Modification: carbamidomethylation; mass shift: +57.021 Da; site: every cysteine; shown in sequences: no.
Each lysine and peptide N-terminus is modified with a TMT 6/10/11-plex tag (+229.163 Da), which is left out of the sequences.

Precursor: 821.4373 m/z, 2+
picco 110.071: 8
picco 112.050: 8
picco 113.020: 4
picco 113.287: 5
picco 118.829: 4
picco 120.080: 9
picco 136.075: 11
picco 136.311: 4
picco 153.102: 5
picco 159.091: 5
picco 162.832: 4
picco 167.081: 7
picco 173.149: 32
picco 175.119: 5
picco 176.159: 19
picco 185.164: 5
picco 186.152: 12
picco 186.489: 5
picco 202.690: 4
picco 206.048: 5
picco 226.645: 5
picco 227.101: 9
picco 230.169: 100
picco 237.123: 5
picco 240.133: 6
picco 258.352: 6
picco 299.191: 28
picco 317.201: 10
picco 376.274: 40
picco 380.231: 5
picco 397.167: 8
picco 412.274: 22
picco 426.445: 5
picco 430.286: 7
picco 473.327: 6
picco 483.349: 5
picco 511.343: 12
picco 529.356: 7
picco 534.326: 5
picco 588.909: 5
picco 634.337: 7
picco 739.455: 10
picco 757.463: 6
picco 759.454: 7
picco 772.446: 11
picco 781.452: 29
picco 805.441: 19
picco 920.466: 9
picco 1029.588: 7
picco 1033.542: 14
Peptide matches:
1) S[Phospho]LVLDNWEK (99%)
Mods: phosphorylation on S1
Chemical formula: C66[13C]8H119N14[15N]2O23P
Monoisotopic mass: 1640.8581 Da
Error: +1.2 ppm
Explained intensity: 43%
Backbone bonds with an ion: 5 of 8
From protein: Myb-related protein A (MYBL1, P10243)
Protein positions: 626-634
Organism: Homo sapiens
Marked peaks:
y1 +K 376.274
y4 +NWE 805.441
y5 +D 920.466
y6 +L 1033.542
b1 +S[Phospho] 397.167
b2-98 412.274
b3-98 511.343
b5-98 739.455
precursor-98^2 772.446
immonium W 159.091
tag ion 230.169

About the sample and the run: Taxonomy: Homo sapiens. Protein cleavage by trypsin. Source instrument: Q Exactive.